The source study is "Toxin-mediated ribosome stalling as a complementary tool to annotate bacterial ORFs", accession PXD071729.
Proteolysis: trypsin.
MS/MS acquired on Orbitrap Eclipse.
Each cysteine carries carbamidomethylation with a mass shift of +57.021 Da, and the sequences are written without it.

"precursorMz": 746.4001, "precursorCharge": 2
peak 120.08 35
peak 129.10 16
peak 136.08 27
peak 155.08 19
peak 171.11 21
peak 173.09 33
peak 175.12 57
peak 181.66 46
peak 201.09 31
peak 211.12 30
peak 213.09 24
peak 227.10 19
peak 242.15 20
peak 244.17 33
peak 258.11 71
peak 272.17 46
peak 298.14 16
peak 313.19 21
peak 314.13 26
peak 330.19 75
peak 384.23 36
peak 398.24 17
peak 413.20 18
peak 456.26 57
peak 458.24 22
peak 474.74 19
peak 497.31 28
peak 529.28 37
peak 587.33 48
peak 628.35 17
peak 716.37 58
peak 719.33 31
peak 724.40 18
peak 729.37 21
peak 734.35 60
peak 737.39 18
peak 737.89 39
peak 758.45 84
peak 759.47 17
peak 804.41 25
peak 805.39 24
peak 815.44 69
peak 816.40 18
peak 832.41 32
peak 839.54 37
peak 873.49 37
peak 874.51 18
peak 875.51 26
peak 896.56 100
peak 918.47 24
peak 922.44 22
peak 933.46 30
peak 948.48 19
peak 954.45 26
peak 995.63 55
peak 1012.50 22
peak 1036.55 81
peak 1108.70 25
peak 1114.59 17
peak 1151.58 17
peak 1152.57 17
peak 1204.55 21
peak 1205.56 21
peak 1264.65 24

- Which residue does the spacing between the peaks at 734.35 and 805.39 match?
  Between the peaks lies a gap of 71.04, matching alanine (A), for which the residue mass is 71.04.

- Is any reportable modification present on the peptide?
  No reportable modification.

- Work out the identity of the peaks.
  y(1) +R	175.12
y(7)	758.45
y(8) +D	873.49
y(9) +Y	1036.55
y(10) +D	1151.58
y(11) +L	1264.65
b(4)	456.26
b(6) +YD	734.35
b(7) +A	805.39
b(8) +L	918.47
b(2)-NH3	211.12
precursor-H2O++	737.39
precursor-NH3++	737.89
imm. Y	136.08

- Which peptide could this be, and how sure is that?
  ARLDYDALNATLR, probability 0.99
Probable co-eluting peptide: VGIVSNDPTELGEIVEGQLNR (3+), giving y(5) 587.33, y(6) 716.37, y(7) 815.44, b(10) 1012.50, y(10) 1114.59